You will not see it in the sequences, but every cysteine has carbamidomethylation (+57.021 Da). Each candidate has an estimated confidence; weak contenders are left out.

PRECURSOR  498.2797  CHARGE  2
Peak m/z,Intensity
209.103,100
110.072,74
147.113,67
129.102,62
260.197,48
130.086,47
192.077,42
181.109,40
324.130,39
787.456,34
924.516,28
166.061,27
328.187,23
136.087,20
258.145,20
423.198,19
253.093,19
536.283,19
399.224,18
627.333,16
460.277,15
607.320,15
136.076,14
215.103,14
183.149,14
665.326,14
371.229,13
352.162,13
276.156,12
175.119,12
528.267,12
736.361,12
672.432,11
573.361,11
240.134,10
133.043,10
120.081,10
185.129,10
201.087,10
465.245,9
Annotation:
m/z 147.113: y1
m/z 260.197: y2
m/z 460.277: y4
m/z 573.361: y5
m/z 672.432: y6
m/z 787.456: y7
m/z 924.516: y8
m/z 209.103: b2
m/z 324.130: b3
m/z 423.198: b4
m/z 536.283: b5
m/z 607.320: b6
m/z 736.361: b7
m/z 129.102: y1-18
m/z 130.086: y1-17
m/z 371.229: y3-18
m/z 181.109: a2
m/z 185.129: LA internal
m/z 201.087: AE internal
m/z 215.103: DV internal
m/z 253.093: HD internal
m/z 328.187: DVL internal
m/z 352.162: HDV internal
m/z 399.224: DVLA internal
m/z 465.245: HDVL internal
m/z 110.072: imm(H)
Ranked matches:
#1 AHDVLAELK (0.99)
Chemical formula: C44H74N12O14
Monoisotopic mass: 994.5447 Da
Backbone bonds with an ion: 8 of 8
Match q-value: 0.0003
Observed mass: 994.545 Da
Order taken from the database: none

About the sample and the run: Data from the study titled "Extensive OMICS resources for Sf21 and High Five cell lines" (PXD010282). Species listed for the study: Spodoptera frugiperda and Trichoplusia ni. Experimental condition: strain: Sf21; material: cells; extract: tryptic peptides, high pH reversed-phase prefractionated; method: MaxQuant Andromeda peak list, HCD FTMS. The peptides result from digestion with trypsin. Note that fragments of known charge are reported as if singly charged.